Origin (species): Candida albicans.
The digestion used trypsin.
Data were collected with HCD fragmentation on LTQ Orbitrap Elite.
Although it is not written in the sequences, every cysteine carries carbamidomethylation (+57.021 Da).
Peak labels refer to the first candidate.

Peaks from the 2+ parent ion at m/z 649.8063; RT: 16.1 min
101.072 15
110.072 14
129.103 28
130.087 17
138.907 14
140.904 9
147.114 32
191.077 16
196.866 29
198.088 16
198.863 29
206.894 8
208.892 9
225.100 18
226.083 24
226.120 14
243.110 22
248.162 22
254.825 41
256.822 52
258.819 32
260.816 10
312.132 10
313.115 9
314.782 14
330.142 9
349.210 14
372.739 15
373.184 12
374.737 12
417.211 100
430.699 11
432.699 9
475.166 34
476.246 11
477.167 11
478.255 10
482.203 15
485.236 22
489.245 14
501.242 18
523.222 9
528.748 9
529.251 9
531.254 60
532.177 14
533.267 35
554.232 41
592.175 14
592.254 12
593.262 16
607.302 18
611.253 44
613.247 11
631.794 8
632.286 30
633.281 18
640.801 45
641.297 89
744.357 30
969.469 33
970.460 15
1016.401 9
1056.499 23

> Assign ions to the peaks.
y1 +K 147.114, y2 +T 248.162, y3 +T 349.210, y4 +E 478.255, y5 +E 607.302, y6 +H 744.357, y8 +PQ 969.469, y8++ 485.236, y9 +S 1056.499, y9++ 528.748, b2 +QN 243.110, b3 +S 330.142, y1-H2O 129.103, y1-NH3 130.087, b2-H2O 225.100, b2-NH3 226.083, b3-H2O 312.132, b3-NH3 313.115, a1 101.072, prec-H2O++ 640.801, prec-NH3++ 641.297, imm. H 110.072, y9++ 13C 529.251

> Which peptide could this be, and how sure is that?
QNSPQHEETTK, probability 99%

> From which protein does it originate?
Copper transport protein CTR1 (CTR1, Q59NP1), residues 163 to 173.

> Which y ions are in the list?
y1, y2, y3, y4, y5, y6, y8 and y9.

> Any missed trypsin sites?
None.

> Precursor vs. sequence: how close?
We calculate m/z 649.8022, so the error is +6.3 ppm.